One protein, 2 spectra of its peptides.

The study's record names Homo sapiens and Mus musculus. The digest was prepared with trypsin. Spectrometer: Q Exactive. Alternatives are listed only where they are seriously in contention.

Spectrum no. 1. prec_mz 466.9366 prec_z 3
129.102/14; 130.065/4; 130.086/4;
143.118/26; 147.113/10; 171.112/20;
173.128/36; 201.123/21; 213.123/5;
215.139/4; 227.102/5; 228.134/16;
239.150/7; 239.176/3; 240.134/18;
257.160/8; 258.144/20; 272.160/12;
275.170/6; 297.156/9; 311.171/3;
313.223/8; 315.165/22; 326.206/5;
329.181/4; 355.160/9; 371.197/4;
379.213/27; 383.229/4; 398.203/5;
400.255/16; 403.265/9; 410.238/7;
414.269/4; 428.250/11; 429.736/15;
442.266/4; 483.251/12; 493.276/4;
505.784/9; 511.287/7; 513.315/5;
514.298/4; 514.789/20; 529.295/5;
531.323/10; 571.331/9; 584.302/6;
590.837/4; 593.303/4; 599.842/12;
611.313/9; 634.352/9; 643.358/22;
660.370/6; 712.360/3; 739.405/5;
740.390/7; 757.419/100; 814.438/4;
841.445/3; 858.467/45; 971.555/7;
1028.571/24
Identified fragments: y(1)-18 = 129.10, y(1)-17 = 130.09, int GL-28 = 143.12, y(1) = 147.11, int GL = 171.11, a(2) = 173.13, b(2) = 201.12, int LT = 215.14, int PE = 227.10, int GLG = 228.13, b(3)-18 = 240.13, y(2)-18 = 257.16, b(3) = 258.14, int GLT = 272.16, y(2) = 275.17, int SGLG = 315.17, int PEQ = 355.16, y(6)^2+ = 379.21, a(5) = 400.26, y(3) = 403.27, b(5)-18 = 410.24, b(5) = 428.25, y(7)^2+ = 429.74, y(9)-18^2+ = 505.78, y(4)-18 = 513.32, y(4)-17 = 514.30, y(9)^2+ = 514.79, y(4) = 531.32, y(10)^2+ = 571.33, y(11)-18^2+ = 590.84, y(11)^2+ = 599.84, int PEQKQ = 611.31, y(12)-18^2+ = 634.35, y(12)^2+ = 643.36, y(5) = 660.37, y(6)-18 = 739.41, y(6)-17 = 740.39, y(6) = 757.42, y(7)-17 = 841.45, y(7) = 858.47, y(8) = 971.56, y(9) = 1028.57
Proposed peptide: ISGLGLTPEQKQK
Confidence: 0.99

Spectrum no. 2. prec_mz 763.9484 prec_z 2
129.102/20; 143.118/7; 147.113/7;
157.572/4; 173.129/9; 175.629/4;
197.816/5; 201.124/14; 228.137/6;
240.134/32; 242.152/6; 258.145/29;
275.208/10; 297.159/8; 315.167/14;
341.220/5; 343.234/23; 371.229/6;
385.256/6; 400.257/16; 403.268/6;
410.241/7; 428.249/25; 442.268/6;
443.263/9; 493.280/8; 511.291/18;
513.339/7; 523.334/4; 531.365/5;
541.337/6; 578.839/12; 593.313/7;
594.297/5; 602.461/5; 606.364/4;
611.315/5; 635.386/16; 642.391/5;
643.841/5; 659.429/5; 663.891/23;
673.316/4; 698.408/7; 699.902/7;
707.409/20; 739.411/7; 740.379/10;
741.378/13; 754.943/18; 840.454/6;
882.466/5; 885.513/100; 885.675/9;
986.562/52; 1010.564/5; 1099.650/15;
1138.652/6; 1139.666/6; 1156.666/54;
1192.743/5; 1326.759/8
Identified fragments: y(1)-18 = 129.10, y(1) = 147.11, a(2) = 173.13, b(2) = 201.12, int GLG = 228.14, b(3)-18 = 240.13, b(3) = 258.15, y(2) = 275.21, int SGLG = 315.17, int GLGL = 341.22, a(4) = 343.23, b(4) = 371.23, y(3)-18 = 385.26, a(5) = 400.26, y(3) = 403.27, b(5)-18 = 410.24, b(5) = 428.25, y(7)^2+ = 443.26, a(6) = 513.34, b(6)-18 = 523.33, y(4) = 531.37, b(6) = 541.34, y(10)^2+ = 578.84, int PEQKQ = 611.32, y(11)^2+ = 635.39, b(7) = 642.39, y(5) = 659.43, y(12)^2+ = 663.89, y(13)-18^2+ = 698.41, y(13)^2+ = 707.41, int PEQKQK = 739.41, precursor-18^2+ = 754.94, y(7) = 885.51, y(8) = 986.56, y(9) = 1099.65, y(10)-18 = 1138.65, y(10) = 1156.67, y(12) = 1326.76
Proposed peptide: ISGLGLTPEQKQKK
Confidence: 0.99

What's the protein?
Apoptosis-inducing factor 1, mitochondrial (AIFM1, O95831, Homo sapiens).

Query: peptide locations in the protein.
ISGLGLTPEQKQK (99-111), ISGLGLTPEQKQKK (99-112).

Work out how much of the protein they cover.
Covered: 14 of 613 residues = 2%.